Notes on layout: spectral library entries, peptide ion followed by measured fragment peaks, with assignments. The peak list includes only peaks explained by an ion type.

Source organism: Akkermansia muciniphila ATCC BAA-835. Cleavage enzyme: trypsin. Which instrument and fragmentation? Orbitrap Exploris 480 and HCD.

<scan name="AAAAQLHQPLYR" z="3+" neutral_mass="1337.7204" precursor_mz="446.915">
<mz_array>101.071 110.071 115.087 136.076 143.081 158.093 175.119 200.103 214.118 251.151 266.124 271.141 338.182 379.209 384.223 407.222 455.252 463.764 519.283 527.792 531.289 548.319 554.802 563.312 590.319 598.830 634.351 659.355 676.378 813.437 926.521 1054.577</mz_array>
<intensity_array>24 19 100 13 76 6 31 16 12 7 9 23 7 10 5 28 5 15 22 10 7 95 7 41 8 66 19 10 56 79 35 6</intensity_array>
<ion>"imm(Q)" "imm(H)" "a2" "imm(Y)" "b2" "y1-NH3" "y1" "internal AQ" "b3" "internal LH" "internal HQ" "internal AAQ" "y2" "internal QLH" "internal AAQL" "y6++" "y7-NH3++" "y7++" "y8-NH3++" "y8++" "y4-NH3" "y4" "y9-NH3++" "y9++" "y10-NH3++" "y10++" "y11++" "y5-NH3" "y5" "y6" "y7" "y8"</ion>
</scan>
Match confidence: high

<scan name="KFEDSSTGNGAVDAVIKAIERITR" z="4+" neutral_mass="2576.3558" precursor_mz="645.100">
<mz_array>120.081 172.072 175.119 286.141 389.177 400.257 423.938 462.281 493.809 495.303 503.711 512.221 518.984 520.242 537.993 538.329 539.229 547.747 550.352 599.885 607.274 635.406 640.593 640.840 641.095 676.284 684.404 692.917 694.295 733.932 742.452 777.970 795.354 806.480 852.378 863.509 883.500 892.018 1023.433 1077.459 1094.463</mz_array>
<intensity_array>19 5 7 4 4 3 4 12 7 14 5 21 6 4 4 5 5 3 20 23 4 36 6 10 11 4 6 100 4 5 63 15 7 29 8 10 8 10 11 8 12</intensity_array>
<ion>"imm(F)" "internal GN" "y1" "internal AVD" "b7-H2O++" "y10+++" "y11+++" "y12+++" "y8++" "y13+++" "b10-NH3++" "b10++" "y14+++" "b4" "y15+++" "y15+++ isotope" "b11-NH3++" "b11++" "y9++" "y10++" "b5" "y11++" "prec-H2O++++" "prec-NH3++++" "prec-NH3++++ isotope" "b6-H2O" "y12-NH3++" "y12++" "b6" "y13-NH3++" "y13++" "y14++" "b7" "y15++" "b8" "y16++" "y17-NH3++" "y17++" "b10" "b11-NH3" "b11"</ion>
</scan>
Match confidence: high

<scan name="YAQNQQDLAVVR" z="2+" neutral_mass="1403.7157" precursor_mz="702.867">
<mz_array>101.071 136.076 175.119 200.103 207.113 235.108 243.109 274.187 363.166 371.167 373.256 444.293 460.182 477.209 557.377 576.809 585.815 605.264 612.821 621.339 672.404 694.355 783.437 800.462 911.497 928.522 1025.538 1042.564 1153.596 1170.624 1241.661</mz_array>
<intensity_array>42 49 28 10 35 24 15 31 19 6 30 40 6 11 37 42 10 8 5 5 55 13 9 81 13 52 18 100 23 20 6</intensity_array>
<ion>"imm(Q)" "imm(Y)" "y1" "internal AQ" "a2" "b2" "internal QN" "y2" "b3" "internal QNQ" "y3" "y4" "b4-NH3" "b4" "y5" "y10-H2O++" "y10++" "b5" "y11-NH3++" "y11++" "y6" "prec-NH3++" "y7-NH3" "y7" "y8-NH3" "y8" "y9-NH3" "y9" "y10-NH3" "y10" "y11"</ion>
</scan>
Match confidence: high

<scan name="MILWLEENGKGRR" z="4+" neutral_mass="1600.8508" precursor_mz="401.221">
<mz_array>102.055 104.053 112.087 159.092 175.119 217.137 245.132 287.184 335.692 344.205 358.215 371.215 408.725 464.242 473.246 516.299 520.781 521.276 529.788 544.296 613.819 614.318 622.829 670.376 679.371</mz_array>
<intensity_array>10 23 5 26 27 53 24 4 4 23 12 4 41 26 85 3 4 8 100 7 5 8 62 4 8</intensity_array>
<ion>"imm(E)" "imm(M)" "imm(R-NH3)" "imm(W)" "y1" "a2" "b2" "y5++" "y6-NH3++" "y6++" "b3" "y3-NH3" "y7++" "y8-H2O++" "y8++" "a4" "y9-H2O++" "y9-NH3++" "y9++" "b4" "y10-H2O++" "y10-NH3++" "y10++" "y6-NH3" "y11++"</ion>
</scan>
Match confidence: high